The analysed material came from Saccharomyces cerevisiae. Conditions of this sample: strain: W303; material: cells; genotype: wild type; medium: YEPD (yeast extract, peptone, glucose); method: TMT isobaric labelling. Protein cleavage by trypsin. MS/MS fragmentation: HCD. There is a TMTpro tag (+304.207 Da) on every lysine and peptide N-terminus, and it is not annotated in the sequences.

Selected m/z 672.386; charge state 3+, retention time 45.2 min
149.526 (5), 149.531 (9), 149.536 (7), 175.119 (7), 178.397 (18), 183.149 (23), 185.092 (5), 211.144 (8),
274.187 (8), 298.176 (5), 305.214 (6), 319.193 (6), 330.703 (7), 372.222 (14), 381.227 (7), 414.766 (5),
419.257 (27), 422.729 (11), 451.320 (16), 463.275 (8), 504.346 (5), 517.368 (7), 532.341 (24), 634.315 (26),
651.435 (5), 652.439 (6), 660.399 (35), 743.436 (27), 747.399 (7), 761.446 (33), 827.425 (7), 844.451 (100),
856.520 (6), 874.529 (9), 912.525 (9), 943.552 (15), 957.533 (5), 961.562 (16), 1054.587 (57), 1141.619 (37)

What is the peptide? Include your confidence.
  NLQTISPIPISGSEVR, probability 99%

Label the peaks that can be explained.
175.12  y1+
274.19  y2+
634.32  y6+
747.40  y7+
844.45  y8+
422.73  y8++
957.53  y9+
1054.59  y10+
1141.62  y11+
419.26  b1+
532.34  b2+
660.40  b3+
761.45  b4+
874.53  b5+
961.56  b6+
827.43  y8-NH3+
743.44  b4-H2O+
856.52  b5-H2O+
943.55  b6-H2O+
504.35  a2+
183.15  int PI-CO
185.09  int SP
211.14  int PI
298.18  int ISP
305.21  whole tag

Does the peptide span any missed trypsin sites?
Missed sites: 0.